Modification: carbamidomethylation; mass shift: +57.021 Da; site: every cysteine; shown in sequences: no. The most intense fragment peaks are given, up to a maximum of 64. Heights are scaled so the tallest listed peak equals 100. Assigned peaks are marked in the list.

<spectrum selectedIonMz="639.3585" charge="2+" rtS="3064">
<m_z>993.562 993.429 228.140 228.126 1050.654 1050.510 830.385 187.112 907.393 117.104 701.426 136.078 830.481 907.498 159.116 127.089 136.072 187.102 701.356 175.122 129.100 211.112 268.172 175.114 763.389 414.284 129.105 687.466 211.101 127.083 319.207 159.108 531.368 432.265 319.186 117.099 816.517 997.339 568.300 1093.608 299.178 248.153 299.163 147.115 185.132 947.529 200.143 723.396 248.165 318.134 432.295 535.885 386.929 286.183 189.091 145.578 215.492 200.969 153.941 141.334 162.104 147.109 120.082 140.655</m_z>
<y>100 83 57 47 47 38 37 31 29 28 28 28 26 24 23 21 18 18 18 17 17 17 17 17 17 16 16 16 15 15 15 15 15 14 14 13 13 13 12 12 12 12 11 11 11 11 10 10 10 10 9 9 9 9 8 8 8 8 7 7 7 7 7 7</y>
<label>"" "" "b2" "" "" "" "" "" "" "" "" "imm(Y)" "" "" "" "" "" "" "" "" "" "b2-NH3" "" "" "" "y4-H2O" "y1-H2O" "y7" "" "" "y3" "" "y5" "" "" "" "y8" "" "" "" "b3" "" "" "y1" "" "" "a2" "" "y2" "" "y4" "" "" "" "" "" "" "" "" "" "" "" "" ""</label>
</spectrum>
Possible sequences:
#1 VQAYEGVVIATK	0.99
Calculated monoisotopic mass: 1276.7027 Da
Mass error: -0.2 ppm
Bond coverage: 9 of 11
Measured neutral mass: 1276.702 Da
Order not shown by the fragments: V1-Q2, G6-V7

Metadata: Cleaved with trypsin. The data come from Orbitrap Fusion Lumos.